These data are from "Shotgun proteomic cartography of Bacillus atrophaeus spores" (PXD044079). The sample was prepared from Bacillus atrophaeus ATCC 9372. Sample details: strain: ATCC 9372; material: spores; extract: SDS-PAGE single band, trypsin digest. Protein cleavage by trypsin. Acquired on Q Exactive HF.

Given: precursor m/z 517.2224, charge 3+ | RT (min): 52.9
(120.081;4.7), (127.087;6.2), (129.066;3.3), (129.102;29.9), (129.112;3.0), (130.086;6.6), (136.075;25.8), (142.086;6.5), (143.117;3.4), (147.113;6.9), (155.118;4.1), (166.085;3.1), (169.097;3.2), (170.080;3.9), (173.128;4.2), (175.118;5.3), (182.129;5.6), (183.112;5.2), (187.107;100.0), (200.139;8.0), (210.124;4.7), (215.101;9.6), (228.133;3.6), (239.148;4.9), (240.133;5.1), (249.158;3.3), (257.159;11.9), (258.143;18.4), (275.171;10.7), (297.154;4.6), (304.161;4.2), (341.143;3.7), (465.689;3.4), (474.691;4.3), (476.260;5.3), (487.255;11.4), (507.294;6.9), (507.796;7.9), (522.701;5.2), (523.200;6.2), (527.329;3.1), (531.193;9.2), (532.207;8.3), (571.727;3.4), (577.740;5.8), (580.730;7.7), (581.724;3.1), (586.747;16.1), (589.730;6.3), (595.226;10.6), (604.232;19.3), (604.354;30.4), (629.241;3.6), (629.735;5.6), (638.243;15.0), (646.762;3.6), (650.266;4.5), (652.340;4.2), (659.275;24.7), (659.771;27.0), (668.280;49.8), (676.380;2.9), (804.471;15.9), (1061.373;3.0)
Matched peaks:
147.113,y1 +K
275.171,y2 +Q
487.255,y4 +PD
586.747,y10++
668.280,y11++ +Y
215.101,b2 +DV
532.207,b9++
580.730,b10++ +P
638.243,b11++ +D
129.102,y1-H2O
130.086,y1-NH3
257.159,y2-H2O
258.143,y2-NH3
577.740,y10-H2O++
659.275,y11-H2O++
659.771,y11-NH3++
523.200,b9-H2O++
571.727,b10-H2O++
629.241,b11-H2O++
629.735,b11-NH3++
187.107,a2
341.143,int. PDQ
136.075,imm Y
Likeliest peptide: DVYSVSMKDPDQK with a calcium ion in place of two protons (+37.947 Da); the site is not settled
Probability: 0.90
Protein's organism: Bacillus atrophaeus | Measured neutral mass: 1548.645 Da